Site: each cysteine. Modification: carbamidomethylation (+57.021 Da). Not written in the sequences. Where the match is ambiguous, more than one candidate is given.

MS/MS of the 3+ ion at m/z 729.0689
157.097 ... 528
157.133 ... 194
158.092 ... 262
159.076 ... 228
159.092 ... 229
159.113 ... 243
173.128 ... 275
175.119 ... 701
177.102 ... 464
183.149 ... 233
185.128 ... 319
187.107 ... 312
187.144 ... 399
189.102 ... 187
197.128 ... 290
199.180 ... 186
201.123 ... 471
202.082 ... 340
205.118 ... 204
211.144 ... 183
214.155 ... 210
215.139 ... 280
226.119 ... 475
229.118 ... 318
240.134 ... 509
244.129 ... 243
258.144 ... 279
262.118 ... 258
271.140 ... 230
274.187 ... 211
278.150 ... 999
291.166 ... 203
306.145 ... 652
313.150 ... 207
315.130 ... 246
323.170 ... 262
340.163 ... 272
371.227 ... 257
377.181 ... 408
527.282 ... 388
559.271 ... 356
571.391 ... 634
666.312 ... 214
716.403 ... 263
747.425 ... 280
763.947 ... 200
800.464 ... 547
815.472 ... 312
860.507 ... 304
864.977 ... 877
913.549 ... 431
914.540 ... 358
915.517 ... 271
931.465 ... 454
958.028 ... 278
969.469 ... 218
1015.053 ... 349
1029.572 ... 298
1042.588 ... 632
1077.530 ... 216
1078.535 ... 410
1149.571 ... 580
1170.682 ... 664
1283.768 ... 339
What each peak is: 157.097 = b2+ | 158.092 = y1-NH3+ | 175.119 = y1+ | 271.140 = b3+ | 274.187 = y2+ | 340.163 = b4-H2O+ | 371.227 = int(IKE) | 571.391 = y5+ | 763.947 = y13++ | 800.464 = y7+ | 864.977 = y15++ | 913.549 = y8+ | 958.028 = y17++ | 1015.053 = y18++ | 1042.588 = y9+ | 1170.682 = y10+ | 1283.768 = y11+
What it could be: {"GVNSVSDDKIKEINDALLVR": "99%"}
Modifications: none
Precursor error: +4.5 ppm
Intensity explained: 33%
Bonds covered: 12 of 19
Neutral mass: 2184.185 Da
Order not shown by the fragments: G1-V2, S4-V5, S6-D7, D8-K9, N14-D15, A16-L18

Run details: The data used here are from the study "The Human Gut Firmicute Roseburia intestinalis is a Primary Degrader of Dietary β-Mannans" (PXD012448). The sample comes from Roseburia intestinalis L1-82. The sample: strain: L1-82; genome: PRJNA30005; medium: YCFA with 0.5% glucose; time: mid-exponential phase. The enzyme used for digestion was trypsin. Spectra were acquired by HCD fragmentation; the instrument was Q Exactive.